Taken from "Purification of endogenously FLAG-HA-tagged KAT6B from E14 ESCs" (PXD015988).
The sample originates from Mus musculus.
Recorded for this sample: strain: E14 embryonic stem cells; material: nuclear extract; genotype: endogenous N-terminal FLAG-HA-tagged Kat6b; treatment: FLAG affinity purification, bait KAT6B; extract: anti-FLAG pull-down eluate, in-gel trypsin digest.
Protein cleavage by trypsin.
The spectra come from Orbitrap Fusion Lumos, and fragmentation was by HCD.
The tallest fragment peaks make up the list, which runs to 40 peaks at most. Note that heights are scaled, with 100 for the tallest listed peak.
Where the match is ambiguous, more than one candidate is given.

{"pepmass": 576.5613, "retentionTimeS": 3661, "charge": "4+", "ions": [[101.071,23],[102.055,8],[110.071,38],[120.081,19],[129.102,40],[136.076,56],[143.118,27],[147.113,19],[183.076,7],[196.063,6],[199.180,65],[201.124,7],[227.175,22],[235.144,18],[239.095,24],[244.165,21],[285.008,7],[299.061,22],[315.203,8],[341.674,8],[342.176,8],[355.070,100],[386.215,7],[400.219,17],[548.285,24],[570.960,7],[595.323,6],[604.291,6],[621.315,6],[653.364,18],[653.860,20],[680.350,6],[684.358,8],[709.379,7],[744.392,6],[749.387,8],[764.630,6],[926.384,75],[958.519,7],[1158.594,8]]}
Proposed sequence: GIHHGPTVAQPIHLDSAQLSPK
ID confidence: fairly high, 90%
Modified residues: none
Theoretical neutral mass: 2302.2182 Da
Error: -0.9 ppm
Intensity explained: 34%
Residues whose order the peaks leave open: G1-V8, A9-Q10, I12-H13, L14-S20
Explained peaks: 101.071 is imm. Q, 110.071 is imm. H, 129.102 is y1-H2O, 143.118 is a2, 147.113 is y1, 244.165 is y2, 341.674 is b7-H2O²⁺, 400.219 is b8²⁺, 548.285 is b11²⁺, 653.364 is y12²⁺, 653.860 is y12²⁺ M+1, 744.392 is y14-NH3²⁺, 958.519 is y9